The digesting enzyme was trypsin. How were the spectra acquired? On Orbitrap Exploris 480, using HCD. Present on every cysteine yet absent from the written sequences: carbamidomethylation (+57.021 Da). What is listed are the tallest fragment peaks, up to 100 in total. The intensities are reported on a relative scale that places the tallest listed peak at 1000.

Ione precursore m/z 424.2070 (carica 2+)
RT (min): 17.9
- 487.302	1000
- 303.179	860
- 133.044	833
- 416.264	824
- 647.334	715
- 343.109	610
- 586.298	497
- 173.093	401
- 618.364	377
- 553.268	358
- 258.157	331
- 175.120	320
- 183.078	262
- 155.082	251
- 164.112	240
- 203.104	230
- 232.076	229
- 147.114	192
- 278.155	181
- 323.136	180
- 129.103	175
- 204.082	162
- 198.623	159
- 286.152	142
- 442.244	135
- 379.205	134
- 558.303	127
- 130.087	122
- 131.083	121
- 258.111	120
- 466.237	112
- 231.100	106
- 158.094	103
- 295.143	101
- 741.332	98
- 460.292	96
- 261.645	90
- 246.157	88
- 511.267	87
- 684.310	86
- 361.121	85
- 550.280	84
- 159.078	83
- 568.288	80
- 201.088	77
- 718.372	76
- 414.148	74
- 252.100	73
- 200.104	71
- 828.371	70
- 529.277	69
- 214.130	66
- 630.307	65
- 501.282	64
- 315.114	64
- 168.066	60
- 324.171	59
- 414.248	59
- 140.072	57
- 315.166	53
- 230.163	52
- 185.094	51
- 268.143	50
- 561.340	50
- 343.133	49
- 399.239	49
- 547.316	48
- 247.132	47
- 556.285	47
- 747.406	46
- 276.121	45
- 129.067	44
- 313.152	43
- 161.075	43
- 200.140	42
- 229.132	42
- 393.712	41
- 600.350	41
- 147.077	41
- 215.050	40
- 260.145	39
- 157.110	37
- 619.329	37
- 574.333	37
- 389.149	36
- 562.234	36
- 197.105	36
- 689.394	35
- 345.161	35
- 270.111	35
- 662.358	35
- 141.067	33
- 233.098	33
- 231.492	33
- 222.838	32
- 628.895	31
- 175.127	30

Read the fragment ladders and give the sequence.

In neutral form, the 2+ precursor at m/z 424.2070 has a mass of 846.399 Da.

The y series is read from the C-terminus and starts from water plus a proton (19.018):
y1 175.120: +156.102 = R
y2 246.157: +71.037 = A
y3 303.179: +57.022 = G
y4 416.264: +113.085 = L/I
y5 487.302: +71.038 = A
y6 647.334: +160.032 = C(+57.02)
y7 718.372: +71.038 = A
How far from the last y ion to MH+? 129.03 = E

b ions read from the N-terminal end; the starting point is a proton (1.007):
b2 201.088: +200.081 = a gap that may be A + E (this step gives no order)
b3 361.121: +160.033 = C(+57.02)

It matches EACALGAR, which is 846.402 Da by calculation. Note that the steps do not separate L from I.

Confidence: 0.99
Peaks accounted for:
mz,ion
129.07,int. GA
133.04,C(cam) immonium
157.11,y1-H2O
158.09,y1-NH3
173.09,a2
175.12,y1
183.08,b2-H2O
201.09,b2
204.08,int. AC-CO
229.13,y2-NH3
232.08,int. AC
246.16,y2
286.15,y3-NH3
303.18,y3
324.17,y6²⁺
343.11,b3-H2O
345.16,int. CAL
361.12,b3
399.24,y4-NH3
414.15,b4-H2O
416.26,y4
487.30,y5
630.31,y6-NH3
647.33,y6
718.37,y7